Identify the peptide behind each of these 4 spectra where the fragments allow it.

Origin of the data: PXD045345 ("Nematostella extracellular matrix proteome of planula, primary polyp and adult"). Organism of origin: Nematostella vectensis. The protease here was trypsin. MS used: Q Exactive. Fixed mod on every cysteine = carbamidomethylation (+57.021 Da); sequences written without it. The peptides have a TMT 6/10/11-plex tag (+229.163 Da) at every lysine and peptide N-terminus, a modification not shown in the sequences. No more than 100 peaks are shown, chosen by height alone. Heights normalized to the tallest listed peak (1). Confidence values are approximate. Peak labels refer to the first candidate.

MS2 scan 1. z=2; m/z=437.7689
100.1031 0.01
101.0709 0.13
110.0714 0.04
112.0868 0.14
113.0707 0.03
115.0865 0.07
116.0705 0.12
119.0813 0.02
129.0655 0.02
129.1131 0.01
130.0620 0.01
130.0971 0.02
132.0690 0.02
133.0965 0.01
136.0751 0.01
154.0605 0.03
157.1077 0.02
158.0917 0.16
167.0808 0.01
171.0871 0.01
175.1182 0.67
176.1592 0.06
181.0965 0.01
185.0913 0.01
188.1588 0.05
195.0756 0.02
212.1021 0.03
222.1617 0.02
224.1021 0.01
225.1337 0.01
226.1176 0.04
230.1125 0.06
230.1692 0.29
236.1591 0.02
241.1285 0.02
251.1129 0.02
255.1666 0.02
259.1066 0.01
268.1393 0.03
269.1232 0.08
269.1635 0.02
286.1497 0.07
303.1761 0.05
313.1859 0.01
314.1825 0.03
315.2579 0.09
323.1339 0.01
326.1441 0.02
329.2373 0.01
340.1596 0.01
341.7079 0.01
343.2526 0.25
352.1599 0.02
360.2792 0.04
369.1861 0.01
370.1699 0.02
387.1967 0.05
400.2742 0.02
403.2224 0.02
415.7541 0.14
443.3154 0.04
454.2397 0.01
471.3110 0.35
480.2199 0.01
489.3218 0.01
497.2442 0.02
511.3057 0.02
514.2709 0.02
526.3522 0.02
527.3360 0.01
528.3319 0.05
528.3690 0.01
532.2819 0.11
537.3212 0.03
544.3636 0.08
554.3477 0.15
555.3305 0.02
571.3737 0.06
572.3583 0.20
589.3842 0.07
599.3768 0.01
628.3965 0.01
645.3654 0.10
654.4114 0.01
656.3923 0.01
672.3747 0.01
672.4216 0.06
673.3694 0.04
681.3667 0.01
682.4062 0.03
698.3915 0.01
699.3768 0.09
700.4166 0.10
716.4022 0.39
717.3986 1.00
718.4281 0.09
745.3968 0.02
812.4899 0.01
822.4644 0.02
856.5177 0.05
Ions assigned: none
Putative IDs: none found

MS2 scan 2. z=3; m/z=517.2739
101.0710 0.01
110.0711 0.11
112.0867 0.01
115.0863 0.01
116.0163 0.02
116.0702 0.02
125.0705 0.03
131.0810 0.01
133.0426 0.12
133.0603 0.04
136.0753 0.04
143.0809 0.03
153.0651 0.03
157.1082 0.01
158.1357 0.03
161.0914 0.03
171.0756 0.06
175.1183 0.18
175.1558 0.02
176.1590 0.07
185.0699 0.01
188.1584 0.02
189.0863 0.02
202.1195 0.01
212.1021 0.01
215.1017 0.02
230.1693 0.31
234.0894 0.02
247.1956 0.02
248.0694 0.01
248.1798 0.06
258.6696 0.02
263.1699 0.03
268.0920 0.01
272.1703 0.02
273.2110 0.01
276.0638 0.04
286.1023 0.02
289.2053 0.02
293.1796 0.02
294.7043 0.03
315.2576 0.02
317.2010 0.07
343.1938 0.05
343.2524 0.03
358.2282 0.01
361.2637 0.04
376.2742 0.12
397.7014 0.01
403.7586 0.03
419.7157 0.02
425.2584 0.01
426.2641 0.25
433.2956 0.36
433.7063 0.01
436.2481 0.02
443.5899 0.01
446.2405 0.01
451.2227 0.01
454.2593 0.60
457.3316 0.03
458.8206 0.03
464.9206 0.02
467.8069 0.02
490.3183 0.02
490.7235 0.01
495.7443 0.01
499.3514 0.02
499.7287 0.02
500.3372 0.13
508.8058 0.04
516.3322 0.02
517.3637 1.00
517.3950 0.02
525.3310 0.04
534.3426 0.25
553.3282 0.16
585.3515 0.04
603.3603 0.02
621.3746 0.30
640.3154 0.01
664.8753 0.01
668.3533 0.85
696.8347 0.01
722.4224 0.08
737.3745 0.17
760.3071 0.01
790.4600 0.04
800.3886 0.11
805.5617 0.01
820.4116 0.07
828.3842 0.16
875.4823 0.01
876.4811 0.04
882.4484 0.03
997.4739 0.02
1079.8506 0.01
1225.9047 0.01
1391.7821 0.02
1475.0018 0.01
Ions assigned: 110.0711 imm H, 133.0426 imm C(cam), 161.0914 int. TS-CO, 171.0756 int. TS-H2O, 189.0863 int. TS, 215.1017 int. VD, 230.1693 cleaved tag, 248.0694 int. DC-CO, 258.6696 y3-H2O(2+), 276.0638 int. DC, 289.2053 a1, 317.2010 b1, 376.2742 y1, 426.2641 a2, 433.2956 y2, 436.2481 b2-H2O, 454.2593 b2, 499.7287 b7-H2O(2+), 516.3322 y3-H2O, 525.3310 a3, 534.3426 y3, 553.3282 b3, 603.3603 y4-H2O, 621.3746 y4, 668.3533 b4, 722.4224 y5, 800.3886 a5, 828.3842 b5, 882.4484 y6, 997.4739 y7
Putative IDs:
- SHVDCTSTGK: 99%
Protein's organism: Nematostella vectensis

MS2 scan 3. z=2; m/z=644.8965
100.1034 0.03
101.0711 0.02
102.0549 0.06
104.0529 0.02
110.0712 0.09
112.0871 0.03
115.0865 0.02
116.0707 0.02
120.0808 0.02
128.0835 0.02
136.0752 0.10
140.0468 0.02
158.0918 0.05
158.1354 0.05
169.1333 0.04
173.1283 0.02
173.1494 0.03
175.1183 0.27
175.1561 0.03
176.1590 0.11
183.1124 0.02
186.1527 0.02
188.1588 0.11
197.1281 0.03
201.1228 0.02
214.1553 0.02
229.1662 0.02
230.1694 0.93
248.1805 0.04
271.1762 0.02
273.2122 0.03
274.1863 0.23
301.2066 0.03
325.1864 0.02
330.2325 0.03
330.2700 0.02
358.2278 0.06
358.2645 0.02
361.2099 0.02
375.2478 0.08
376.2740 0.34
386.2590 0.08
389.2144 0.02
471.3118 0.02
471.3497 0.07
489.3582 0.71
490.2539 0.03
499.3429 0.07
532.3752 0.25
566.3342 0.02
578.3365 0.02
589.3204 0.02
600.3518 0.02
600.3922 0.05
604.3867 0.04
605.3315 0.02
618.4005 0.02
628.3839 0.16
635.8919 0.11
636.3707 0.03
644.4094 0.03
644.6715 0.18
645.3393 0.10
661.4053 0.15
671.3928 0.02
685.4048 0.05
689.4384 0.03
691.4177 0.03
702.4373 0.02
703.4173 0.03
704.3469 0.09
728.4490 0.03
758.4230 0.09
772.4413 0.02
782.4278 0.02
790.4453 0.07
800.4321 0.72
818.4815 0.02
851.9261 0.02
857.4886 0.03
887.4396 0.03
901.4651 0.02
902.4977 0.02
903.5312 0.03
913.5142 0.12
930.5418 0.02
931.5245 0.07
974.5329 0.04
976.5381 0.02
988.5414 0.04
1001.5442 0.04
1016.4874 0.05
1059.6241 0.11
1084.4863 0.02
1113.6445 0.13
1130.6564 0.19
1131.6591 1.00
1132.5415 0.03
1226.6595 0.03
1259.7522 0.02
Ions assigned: 101.0711 imm Q, 102.0549 imm E, 230.1694 cleaved tag, 330.2325 a1, 358.2278 b1, 358.2645 y1-H2O, 376.2740 y1, 471.3118 b2, 471.3497 y2-H2O, 489.3582 y2, 600.3518 b3, 600.3922 y3-H2O, 618.4005 y3, 635.8919 parent-H2O(2+), 671.3928 b4, 689.4384 y4, 772.4413 a5, 782.4278 b5-H2O, 800.4321 b5, 818.4815 y5, 913.5142 b6
Putative IDs:
- QLEAEIK: 70%
- QIEAEIK: 15%

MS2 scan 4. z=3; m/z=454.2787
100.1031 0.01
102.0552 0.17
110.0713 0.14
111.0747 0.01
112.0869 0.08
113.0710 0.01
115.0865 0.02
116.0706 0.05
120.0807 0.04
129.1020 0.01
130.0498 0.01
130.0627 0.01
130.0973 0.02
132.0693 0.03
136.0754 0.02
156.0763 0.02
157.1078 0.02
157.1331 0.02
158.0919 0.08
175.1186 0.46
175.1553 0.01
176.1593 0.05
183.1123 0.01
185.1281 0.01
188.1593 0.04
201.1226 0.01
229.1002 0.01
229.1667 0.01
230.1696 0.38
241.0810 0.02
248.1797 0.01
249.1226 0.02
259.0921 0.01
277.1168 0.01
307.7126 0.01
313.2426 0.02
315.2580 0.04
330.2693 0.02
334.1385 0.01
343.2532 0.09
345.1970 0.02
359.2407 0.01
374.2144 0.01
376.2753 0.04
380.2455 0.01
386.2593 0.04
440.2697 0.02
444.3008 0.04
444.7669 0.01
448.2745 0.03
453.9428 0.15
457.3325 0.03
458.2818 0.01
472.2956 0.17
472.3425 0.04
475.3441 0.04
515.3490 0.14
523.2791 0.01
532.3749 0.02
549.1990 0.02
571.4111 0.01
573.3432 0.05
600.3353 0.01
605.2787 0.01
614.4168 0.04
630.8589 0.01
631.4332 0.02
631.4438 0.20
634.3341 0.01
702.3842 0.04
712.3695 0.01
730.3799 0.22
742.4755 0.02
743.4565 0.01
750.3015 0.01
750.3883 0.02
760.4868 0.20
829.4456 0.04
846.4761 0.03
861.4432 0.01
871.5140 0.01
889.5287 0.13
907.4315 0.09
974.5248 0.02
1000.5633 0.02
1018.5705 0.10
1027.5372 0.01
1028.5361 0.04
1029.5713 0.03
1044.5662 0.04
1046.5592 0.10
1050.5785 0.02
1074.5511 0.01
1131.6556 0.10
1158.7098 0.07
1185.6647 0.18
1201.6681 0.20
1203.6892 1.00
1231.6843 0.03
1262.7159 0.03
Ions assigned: 102.0552 imm E, 112.0869 imm R-NH3, 157.1078 y1-H2O, 158.0919 y1-NH3, 175.1186 y1, 230.1696 cleaved tag, 307.7126 y3-NH3(2+), 315.2580 a1, 343.2532 b1, 444.3008 a2, 448.2745 parent-H2O(3+), 472.2956 b2, 515.3490 y2-NH3, 532.3749 y2, 573.3432 a3, 614.4168 y3-NH3, 631.4438 y3, 702.3842 a4, 712.3695 b4-H2O, 730.3799 b4, 742.4755 y4-H2O, 743.4565 y4-NH3, 760.4868 y4, 829.4456 b5, 871.5140 y5-H2O, 889.5287 y5, 1000.5633 y6-H2O, 1018.5705 y6
Putative IDs:
- LEEEVKR: 95%
Protein's organism: Nematostella vectensis